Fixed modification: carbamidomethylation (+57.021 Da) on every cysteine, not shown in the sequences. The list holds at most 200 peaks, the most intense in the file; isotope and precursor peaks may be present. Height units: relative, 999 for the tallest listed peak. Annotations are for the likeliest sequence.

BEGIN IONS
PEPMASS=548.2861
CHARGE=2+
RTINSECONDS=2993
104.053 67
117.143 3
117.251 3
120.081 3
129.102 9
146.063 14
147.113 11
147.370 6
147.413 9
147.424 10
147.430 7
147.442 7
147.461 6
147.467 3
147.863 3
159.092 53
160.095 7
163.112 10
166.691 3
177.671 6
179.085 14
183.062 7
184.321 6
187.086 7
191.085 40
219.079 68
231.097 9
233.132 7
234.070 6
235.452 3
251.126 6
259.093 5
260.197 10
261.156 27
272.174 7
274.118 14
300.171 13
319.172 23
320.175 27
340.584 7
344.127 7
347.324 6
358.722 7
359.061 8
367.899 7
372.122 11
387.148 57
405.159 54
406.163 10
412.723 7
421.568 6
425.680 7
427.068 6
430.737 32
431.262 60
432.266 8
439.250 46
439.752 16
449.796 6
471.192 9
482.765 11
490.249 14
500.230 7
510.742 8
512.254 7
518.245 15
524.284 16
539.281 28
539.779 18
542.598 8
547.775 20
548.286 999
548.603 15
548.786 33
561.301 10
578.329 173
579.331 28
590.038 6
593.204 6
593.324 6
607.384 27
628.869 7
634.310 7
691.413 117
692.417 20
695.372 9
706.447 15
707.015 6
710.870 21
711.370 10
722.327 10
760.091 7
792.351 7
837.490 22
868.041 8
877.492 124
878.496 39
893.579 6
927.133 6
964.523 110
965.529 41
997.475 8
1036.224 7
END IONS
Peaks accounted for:
  548.286 precursor++
  578.329 y5+
  877.492 y7+
  691.413 y6+
  964.523 y8+
  219.079 b2+
  104.053 imm. M
  431.262 y4+
  387.148 b3-H2O+
  405.159 b3+
  159.092 imm. W
  439.250 y7++
  965.529 y8+ isotope
  191.085 a2+
  878.496 y7+ isotope
  548.786 precursor++ isotope
  430.737 y7-NH3++
  539.281 precursor-H2O++
  579.331 y5+ isotope
  261.156 y2+
  692.417 y6+ isotope
  539.779 precursor-H2O++ isotope
  439.752 y7++ isotope
  518.245 b4+
  274.118 int(SW)
  490.249 a4+
  300.171 int(WL)
  482.765 y8++
  147.113 y1+
  561.301 y5-NH3+
  722.327 b6+
  406.163 b3+ isotope
  129.102 y1-H2O+
  432.266 y4+ isotope
  272.174 int(WL-CO)
  160.095 imm. W isotope
  500.230 b4-H2O+
  120.081 imm. F
Best match: MSWLFGINK
How sure: 0.99
Formula: C52H78N12O12S | Theoretical neutral mass: 1094.5583 Da | Mass error: -0.6 ppm | Explained intensity: 80% | Precursor neutral mass: 1094.558 Da

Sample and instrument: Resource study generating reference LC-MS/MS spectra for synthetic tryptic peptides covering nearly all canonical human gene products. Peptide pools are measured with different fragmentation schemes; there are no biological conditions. Peptide fragmentation: HCD. No biological sample was used; the peptides were synthesised.